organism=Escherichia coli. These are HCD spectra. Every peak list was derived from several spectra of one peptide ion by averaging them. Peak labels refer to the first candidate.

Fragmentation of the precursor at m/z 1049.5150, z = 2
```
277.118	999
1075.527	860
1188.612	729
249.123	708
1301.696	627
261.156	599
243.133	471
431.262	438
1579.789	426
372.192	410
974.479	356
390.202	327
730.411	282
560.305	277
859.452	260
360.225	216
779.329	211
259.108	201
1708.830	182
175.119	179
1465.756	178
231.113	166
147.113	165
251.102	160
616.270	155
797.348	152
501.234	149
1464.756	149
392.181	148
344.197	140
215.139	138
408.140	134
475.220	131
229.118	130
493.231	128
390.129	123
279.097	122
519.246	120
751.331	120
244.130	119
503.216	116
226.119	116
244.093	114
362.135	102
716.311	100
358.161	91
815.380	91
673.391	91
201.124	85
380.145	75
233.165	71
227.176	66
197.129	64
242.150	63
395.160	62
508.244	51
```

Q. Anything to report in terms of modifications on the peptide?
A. Yes, namely deamidation on N5.

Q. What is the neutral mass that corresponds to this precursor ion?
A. Take the m/z, subtract 1.00728, multiply what remains by 2, and you get 2097.015 Da.

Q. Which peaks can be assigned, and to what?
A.
mz,ion
147.113,y1 +K
261.156,y2 +N
360.225,y3 +V
431.262,y4 +A
560.305,y5 +E
673.391,y6 +L
730.411,y7 +G
859.452,y8 +E
974.479,y9 +D
1075.527,y10 +T
1188.612,y11 +L
1301.696,y12 +L
1464.756,y13 +Y
1579.789,y14 +N[Deamidated]
1708.830,y15 +E
277.118,b2 +EF
390.202,b3 +L
519.246,b4 +E
244.130,y2-NH3
259.108,b2-H2O
372.192,b3-H2O
501.234,b4-H2O
779.329,b6-H2O
249.123,a2
197.129,internal LT-H2O
215.139,internal LT
227.176,internal LL
243.133,internal LE
251.102,internal N[Deamidated]Y-CO
279.097,internal N[Deamidated]Y
358.161,internal LEN[Deamidated]
390.129,internal EN[Deamidated]Y-H2O
392.181,internal N[Deamidated]YL
408.140,internal EN[Deamidated]Y
1465.756,y13+i

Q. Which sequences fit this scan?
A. EFLEN[Deamidated]YLLTDEGLEAVNK 0.99

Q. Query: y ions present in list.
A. y1, y2, y3, y4, y5, y6, y7, y8, y9, y10, y11, y12, y13, y14 and y15.

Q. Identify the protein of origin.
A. Maltose/maltodextrin-binding periplasmic protein (malE, P0AEX9), residues 304 to 321.

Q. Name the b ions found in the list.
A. b2, b3 and b4.